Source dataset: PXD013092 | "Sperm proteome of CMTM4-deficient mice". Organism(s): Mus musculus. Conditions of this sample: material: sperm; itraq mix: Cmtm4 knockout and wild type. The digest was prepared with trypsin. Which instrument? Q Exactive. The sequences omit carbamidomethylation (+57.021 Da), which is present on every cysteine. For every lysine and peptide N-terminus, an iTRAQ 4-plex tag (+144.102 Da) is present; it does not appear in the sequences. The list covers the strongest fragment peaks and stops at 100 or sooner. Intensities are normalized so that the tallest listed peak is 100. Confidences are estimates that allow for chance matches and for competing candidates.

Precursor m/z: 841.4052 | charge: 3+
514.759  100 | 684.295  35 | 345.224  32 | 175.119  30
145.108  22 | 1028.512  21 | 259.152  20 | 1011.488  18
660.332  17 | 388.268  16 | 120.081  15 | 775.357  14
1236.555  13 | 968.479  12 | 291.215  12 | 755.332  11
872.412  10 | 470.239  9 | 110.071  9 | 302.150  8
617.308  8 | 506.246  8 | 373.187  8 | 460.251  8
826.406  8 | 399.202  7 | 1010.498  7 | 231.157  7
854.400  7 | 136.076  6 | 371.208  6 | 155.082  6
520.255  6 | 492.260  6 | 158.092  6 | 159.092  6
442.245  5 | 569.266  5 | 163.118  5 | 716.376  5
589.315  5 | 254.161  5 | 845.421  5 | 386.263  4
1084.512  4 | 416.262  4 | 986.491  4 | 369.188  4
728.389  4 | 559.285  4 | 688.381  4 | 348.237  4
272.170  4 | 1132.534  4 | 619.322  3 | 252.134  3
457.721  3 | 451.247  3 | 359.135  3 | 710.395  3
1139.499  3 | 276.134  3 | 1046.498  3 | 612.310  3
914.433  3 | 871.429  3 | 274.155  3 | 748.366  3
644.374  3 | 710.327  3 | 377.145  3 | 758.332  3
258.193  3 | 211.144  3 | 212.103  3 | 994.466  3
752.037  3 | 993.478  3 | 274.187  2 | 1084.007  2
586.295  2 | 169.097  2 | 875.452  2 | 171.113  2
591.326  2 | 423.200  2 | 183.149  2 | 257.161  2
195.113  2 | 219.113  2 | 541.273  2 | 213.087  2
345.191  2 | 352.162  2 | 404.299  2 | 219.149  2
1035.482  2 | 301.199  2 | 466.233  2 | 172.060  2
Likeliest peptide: NPPGFAFVEFEDPRDAEDAVR [very strong, 99%]
Modified residues: only the fixed ones
Intensity explained: 67%
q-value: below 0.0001
Protein match: Serine/arginine-rich splicing factor 7 (Srsf7, Q8BL97)
Protein positions: 74-94
Order not fixed by the main ion series: G4-A6, V8-E9, F10-D12, A16-E17
Ion assignments: 175.119 (y1); 274.187 (y2); 345.224 (y3); 460.251 (y4); 660.332 (y6); 775.357 (y7); 466.233 (y8(2+)); 1028.512 (y9); 514.759 (y9(2+)); 710.327 (y12(2+)); 1035.482 (y18(2+)); 1084.007 (y19(2+)); 1132.534 (y20(2+)); 259.152 (b1); 728.389 (b6); 875.452 (b7); 158.092 (y1-NH3); 257.161 (y2-NH3); 442.245 (y4-H2O); 758.332 (y7-NH3); 914.433 (y8-NH3); 457.721 (y8-NH3(2+)); 1010.498 (y9-H2O); 1011.488 (y9-NH3); 506.246 (y9-NH3(2+)); 231.157 (a1); 155.082 (internal-PG); 171.113 (internal-AV); 195.113 (internal-PP); 213.087 (internal-DP); 219.113 (internal-FA); 252.134 (internal-PPG); 254.161 (internal-PR); 276.134 (internal-GFA); 302.150 (internal-PGF); 369.188 (internal-DPR); 373.187 (internal-PGFA); 399.202 (internal-PPGF); 423.200 (internal-GFAF); 470.239 (internal-PPGFA); 520.255 (internal-PGFAF); 569.266 (internal-PRDAE); 617.308 (internal-PPGFAF); 619.322 (internal-PGFAFV); 684.295 (internal-PRDAED); 120.081 (imm F); 145.108 (cleaved tag); 1084.512 (y19(2+) isotope)